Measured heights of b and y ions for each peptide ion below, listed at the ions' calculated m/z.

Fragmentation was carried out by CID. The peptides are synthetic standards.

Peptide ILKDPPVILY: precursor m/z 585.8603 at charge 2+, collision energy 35
182.081 (8) [y1]
227.175 (8) [b2]
284.179 (1) [b5++]
295.165 (21) [y2]
332.705 (1) [b6++]
355.270 (3) [b3]
382.239 (2) [b7++]
408.249 (4) [y3]
438.781 (27) [b8++]
470.297 (12) [b4]
472.776 (5) [y8++]
495.323 (100) [b9++]
507.318 (1) [y4]
529.318 (2) [y9++]
567.350 (7) [b5]
604.370 (2) [y5]
664.403 (1) [b6]
701.423 (11) [y6]
763.471 (17) [b7]
816.450 (6) [y7]
876.555 (54) [b8]
944.545 (21) [y8]
989.639 (9) [b9]
1057.629 (1) [y9]

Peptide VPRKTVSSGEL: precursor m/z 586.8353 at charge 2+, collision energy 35
197.128 (2) [b2]
261.145 (1) [y2]
291.690 (1) [b5++]
318.166 (2) [y3]
341.224 (1) [b6++]
353.230 (3) [b3]
384.740 (2) [b7++]
405.198 (3) [y4]
428.256 (7) [b8++]
456.767 (9) [b9++]
481.325 (7) [b4]
488.775 (3) [y9++]
492.230 (6) [y5]
521.288 (100) [b10++]
537.301 (15) [y10++]
582.372 (1) [b5]
591.298 (1) [y6]
681.441 (18) [b6]
692.346 (1) [y7]
768.473 (8) [b7]
820.441 (3) [y8]
855.505 (3) [b8]
912.526 (6) [b9]
976.542 (2) [y9]
1041.569 (1) [b10]
1073.595 (1) [y10]

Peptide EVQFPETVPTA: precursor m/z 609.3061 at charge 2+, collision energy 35
191.103 (1) [y2]
229.118 (1) [b2]
288.155 (64) [y3]
357.177 (6) [b3]
387.224 (12) [y4]
488.271 (2) [y5]
504.245 (17) [b4]
617.314 (1) [y6]
714.367 (25) [y7]
730.341 (3) [b6]
831.388 (12) [b7]
861.435 (4) [y8]
930.457 (100) [b8]
989.494 (1) [y9]
1027.510 (1) [b9]
1088.562 (1) [y10]
1128.557 (1) [b10]

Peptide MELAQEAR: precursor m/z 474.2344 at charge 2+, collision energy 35
175.119 (3) [y1]
246.156 (9) [y2]
252.132 (1) [y4++]
261.090 (55) [b2]
287.651 (1) [y5++]
344.193 (8) [y6++]
374.174 (27) [b3]
375.199 (16) [y3]
408.714 (1) [y7++]
445.212 (20) [b4]
503.257 (25) [y4]
573.270 (5) [b5]
574.294 (48) [y5]
687.378 (100) [y6]
702.313 (4) [b6]
773.350 (2) [b7]
816.421 (11) [y7]

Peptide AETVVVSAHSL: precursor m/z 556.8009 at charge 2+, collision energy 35
201.087 (14) [b2]
219.134 (15) [y2]
257.635 (1) [y5++]
302.135 (14) [b3]
307.169 (1) [y6++]
356.193 (18) [y3]
401.203 (22) [b4]
427.230 (32) [y4]
447.738 (15) [b9++]
456.761 (15) [y9++]
491.254 (45) [b10++]
500.271 (54) [b5]
514.262 (100) [y5]
521.282 (5) [y10++]
599.340 (49) [b6]
613.330 (65) [y6]
686.372 (14) [b7]
712.399 (66) [y7]
757.409 (5) [b8]
811.467 (11) [y8]
894.468 (24) [b9]
912.515 (27) [y9]
981.500 (6) [b10]

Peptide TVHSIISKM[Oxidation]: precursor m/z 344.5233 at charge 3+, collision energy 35
147.578 (1) [y2++]
166.053 (7) [y1]
191.094 (3) [y3++]
201.123 (7) [b2]
213.111 (3) [b4++]
247.636 (38) [y4++]
269.653 (26) [b5++]
294.148 (7) [y2]
304.178 (4) [y5++]
326.195 (20) [b6++]
369.711 (4) [b7++]
381.180 (100) [y3]
416.223 (36) [y7++]
425.214 (6) [b4]
433.758 (26) [b8++]
465.758 (20) [y8++]
494.264 (64) [y4]
538.298 (24) [b5]
607.348 (1) [y5]
651.382 (1) [b6]
694.380 (1) [y6]
738.414 (1) [b7]

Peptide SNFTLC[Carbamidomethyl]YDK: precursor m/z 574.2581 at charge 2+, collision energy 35
202.082 (27) [b2]
262.140 (8) [y2]
293.121 (1) [y4++]
349.151 (25) [b3]
400.186 (1) [y6++]
425.203 (17) [y3]
450.198 (16) [b4]
473.721 (16) [y7++]
530.742 (6) [y8++]
563.282 (12) [b5]
585.234 (51) [y4]
698.318 (65) [y5]
723.313 (8) [b6]
799.365 (96) [y6]
886.376 (6) [b7]
946.434 (100) [y7]
1001.403 (9) [b8]
1060.477 (1) [y8]

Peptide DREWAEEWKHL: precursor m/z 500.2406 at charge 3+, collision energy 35
199.132 (2) [y3++]
201.093 (9) [b3++]
269.161 (49) [y2]
272.135 (10) [b2]
292.171 (39) [y4++]
294.132 (7) [b4++]
329.651 (12) [b5++]
356.692 (9) [y5++]
397.256 (19) [y3]
401.178 (22) [b3]
456.732 (62) [y7++]
549.772 (13) [y8++]
551.733 (3) [b8++]
583.335 (53) [y4]
587.257 (51) [b4]
614.293 (9) [y9++]
615.781 (4) [b9++]
658.294 (100) [b5]
684.310 (57) [b10++]
692.344 (8) [y10++]
712.378 (46) [y5]
787.337 (60) [b6]
841.420 (25) [y6]
912.457 (4) [y7]
916.380 (32) [b7]
1098.537 (1) [y8]
1102.459 (5) [b8]
1227.579 (1) [y9]
1230.554 (11) [b9]

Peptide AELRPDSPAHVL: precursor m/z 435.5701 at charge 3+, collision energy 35
132.102 (1) [y1]
201.087 (20) [b2]
220.137 (1) [y4++]
231.170 (1) [y2]
235.640 (2) [b4++]
268.663 (6) [y5++]
284.166 (1) [b5++]
312.179 (1) [y6++]
314.171 (3) [b3]
341.680 (3) [b6++]
368.229 (1) [y3]
369.693 (1) [y7++]
385.196 (8) [b7++]
418.219 (8) [y8++]
439.266 (1) [y4]
469.241 (1) [b9++]
470.272 (2) [b4]
496.270 (11) [y9++]
536.319 (7) [y5]
537.770 (5) [b10++]
552.812 (100) [y10++]
567.325 (1) [b5]
587.304 (5) [b11++]
617.333 (8) [y11++]
623.351 (2) [y6]
682.352 (1) [b6]
738.378 (1) [y7]
769.384 (2) [b7]
835.431 (1) [y8]
937.474 (1) [b9]

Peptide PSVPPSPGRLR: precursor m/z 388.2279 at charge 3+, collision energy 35
175.119 (3) [y1]
185.092 (11) [b2]
251.166 (1) [y4++]
284.160 (8) [b3]
288.203 (1) [y2]
299.693 (2) [y5++]
343.209 (2) [y6++]
391.735 (1) [y7++]
438.240 (1) [b9++]
440.262 (100) [y8++]
478.266 (1) [b5]
489.796 (49) [y9++]
494.782 (2) [b10++]
501.326 (1) [y4]
533.312 (60) [y10++]
565.298 (1) [b6]
598.378 (1) [y5]
662.351 (1) [b7]
685.410 (1) [y6]
782.463 (1) [y7]
879.516 (1) [y8]

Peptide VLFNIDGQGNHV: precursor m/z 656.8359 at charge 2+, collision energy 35
213.160 (9) [b2]
255.145 (2) [y2]
360.228 (5) [b3]
363.662 (1) [y7++]
369.188 (2) [y3]
420.204 (1) [y8++]
426.210 (16) [y4]
474.271 (13) [b4]
477.225 (1) [y9++]
550.760 (84) [y10++]
554.268 (3) [y5]
587.355 (28) [b5]
598.296 (14) [b11++]
607.302 (15) [y11++]
611.290 (28) [y6]
702.382 (12) [b6]
726.317 (100) [y7]
759.404 (1) [b7]
839.401 (25) [y8]
887.462 (6) [b8]
944.484 (1) [b9]
953.444 (30) [y9]
1058.526 (1) [b10]
1100.512 (28) [y10]
1213.596 (1) [y11]

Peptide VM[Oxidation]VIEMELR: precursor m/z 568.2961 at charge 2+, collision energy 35
175.119 (3) [y1]
247.111 (33) [b2]
274.647 (1) [y4++]
288.203 (10) [y2]
339.168 (1) [y5++]
346.180 (28) [b3]
395.710 (1) [y6++]
417.246 (7) [y3]
445.244 (1) [y7++]
459.264 (15) [b4]
518.762 (22) [y8++]
548.286 (18) [y4]
588.306 (7) [b5]
677.329 (44) [y5]
719.347 (6) [b6]
790.413 (64) [y6]
848.389 (7) [b7]
889.481 (100) [y7]
961.473 (6) [b8]
1036.517 (2) [y8]

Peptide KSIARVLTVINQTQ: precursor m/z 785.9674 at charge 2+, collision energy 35
248.124 (6) [y2]
329.218 (1) [b3]
376.183 (4) [y3]
400.255 (1) [b4]
435.282 (1) [b8++]
490.226 (14) [y4]
541.358 (22) [b10++]
556.357 (9) [b5]
586.343 (7) [y10++]
598.380 (6) [b11++]
603.310 (25) [y5]
655.425 (20) [b6]
662.409 (25) [b12++]
678.404 (2) [y12++]
702.378 (9) [y6]
712.933 (44) [b13++]
721.920 (14) [y13++]
768.509 (100) [b7]